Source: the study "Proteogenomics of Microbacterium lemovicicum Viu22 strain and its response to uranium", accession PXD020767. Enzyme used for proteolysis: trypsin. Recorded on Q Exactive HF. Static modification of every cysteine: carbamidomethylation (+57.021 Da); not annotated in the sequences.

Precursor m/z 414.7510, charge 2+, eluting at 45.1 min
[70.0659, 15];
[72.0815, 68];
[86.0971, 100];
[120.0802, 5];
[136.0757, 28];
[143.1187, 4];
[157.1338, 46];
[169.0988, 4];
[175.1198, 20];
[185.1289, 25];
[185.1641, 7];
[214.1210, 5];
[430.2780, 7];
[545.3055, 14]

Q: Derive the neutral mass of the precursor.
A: 827.487 Da; that is (m/z − 1.00728) times 2.

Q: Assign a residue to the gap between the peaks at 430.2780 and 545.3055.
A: The step is 115.0275; aspartate (D) has residue mass 115.0269 and matches it.

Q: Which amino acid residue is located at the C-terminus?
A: Arginine, i.e. R.

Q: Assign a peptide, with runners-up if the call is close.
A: ALVDAALR
Estimated confidence: near certain, 98%

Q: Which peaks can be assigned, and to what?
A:
175.1198	y(1)
430.2780	y(4)
545.3055	y(5)
185.1289	b(2)
157.1338	a(2)
72.0815	Imm-V
86.0971	Imm-L/I